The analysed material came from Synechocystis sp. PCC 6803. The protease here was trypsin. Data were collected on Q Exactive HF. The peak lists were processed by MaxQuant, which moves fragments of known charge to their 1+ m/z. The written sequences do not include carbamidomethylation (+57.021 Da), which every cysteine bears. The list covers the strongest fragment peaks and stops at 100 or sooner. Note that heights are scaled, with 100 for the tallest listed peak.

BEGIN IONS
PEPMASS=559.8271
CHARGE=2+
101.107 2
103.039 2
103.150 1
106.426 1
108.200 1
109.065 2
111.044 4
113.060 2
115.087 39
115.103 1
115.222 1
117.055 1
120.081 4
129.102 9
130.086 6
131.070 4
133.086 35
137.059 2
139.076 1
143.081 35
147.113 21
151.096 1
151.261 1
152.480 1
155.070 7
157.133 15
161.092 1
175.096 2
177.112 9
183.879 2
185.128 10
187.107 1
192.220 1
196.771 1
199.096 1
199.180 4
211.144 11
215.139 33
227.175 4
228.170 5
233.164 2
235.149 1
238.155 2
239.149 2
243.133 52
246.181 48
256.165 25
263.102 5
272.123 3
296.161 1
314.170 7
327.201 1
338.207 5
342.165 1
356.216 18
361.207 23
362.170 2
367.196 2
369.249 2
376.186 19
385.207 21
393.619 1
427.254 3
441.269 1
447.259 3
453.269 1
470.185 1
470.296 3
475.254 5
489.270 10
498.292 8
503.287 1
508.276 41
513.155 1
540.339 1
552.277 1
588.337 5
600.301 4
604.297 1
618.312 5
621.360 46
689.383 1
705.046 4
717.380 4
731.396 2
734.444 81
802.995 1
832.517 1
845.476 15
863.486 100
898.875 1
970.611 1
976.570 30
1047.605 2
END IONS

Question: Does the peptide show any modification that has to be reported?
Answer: No, there is none to report.

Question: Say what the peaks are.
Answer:
147.113  y1
246.181  y2
361.207  y3
508.276  y4
621.360  y5
734.444  y6
863.486  y7
976.570  y8
1047.605  y9
143.081  b2
256.165  b3
385.207  b4
498.292  b5
129.102  y1-H2O
130.086  y1-NH3
845.476  y7-H2O
238.155  b3-H2O
367.196  b4-H2O
115.087  a2
228.170  a3
470.296  a5
157.133  AI-CO internal
185.128  AI internal
199.180  LL-CO internal
215.139  IE-CO internal
227.175  LL internal
243.133  IE internal
263.102  FD internal
296.161  AIE-H2O internal
314.170  AIE internal
338.207  IEL-H2O internal
356.216  IEL internal
362.170  FDV internal
376.186  LFD internal
427.254  AIEL internal
475.254  LFDV internal
489.270  LLFD internal
503.287  ELLF internal
101.107  imm. K
120.081  imm. F

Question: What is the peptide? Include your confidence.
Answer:
1. AAIELLFDVK (99%)

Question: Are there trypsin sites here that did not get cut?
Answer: There are none.